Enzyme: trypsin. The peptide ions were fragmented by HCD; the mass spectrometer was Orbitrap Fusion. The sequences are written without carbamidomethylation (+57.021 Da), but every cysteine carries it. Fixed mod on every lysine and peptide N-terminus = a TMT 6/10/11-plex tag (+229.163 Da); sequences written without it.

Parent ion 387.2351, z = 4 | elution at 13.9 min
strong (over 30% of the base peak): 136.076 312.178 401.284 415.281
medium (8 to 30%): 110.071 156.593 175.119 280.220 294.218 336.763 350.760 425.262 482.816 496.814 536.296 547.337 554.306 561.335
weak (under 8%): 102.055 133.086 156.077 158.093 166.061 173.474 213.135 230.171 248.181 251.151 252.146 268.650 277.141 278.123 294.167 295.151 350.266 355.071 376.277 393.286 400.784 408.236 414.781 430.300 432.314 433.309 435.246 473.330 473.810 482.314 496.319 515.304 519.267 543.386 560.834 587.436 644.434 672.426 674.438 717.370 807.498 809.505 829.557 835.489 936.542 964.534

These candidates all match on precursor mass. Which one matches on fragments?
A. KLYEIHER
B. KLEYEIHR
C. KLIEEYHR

Select B (KLEYEIHR).

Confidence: firm
Explained peaks: imm(E) 102.055; imm(H) 110.071; imm(Y) 136.076; y2++ 156.593; y1-NH3 158.093; y1 175.119; y3++ 213.135; cleaved tag 230.171; IH internal 251.151; y4-H2O++ 268.650; y2-H2O 294.167; b1++ 294.218; y2-NH3 295.151; y2 312.178; b2++ 350.760; y3-NH3 408.236; b3++ 415.281; y3 425.262; b4++ 496.814; y4-H2O 536.296; y4 554.306; b5++ 561.335; y5 717.370; b3 829.557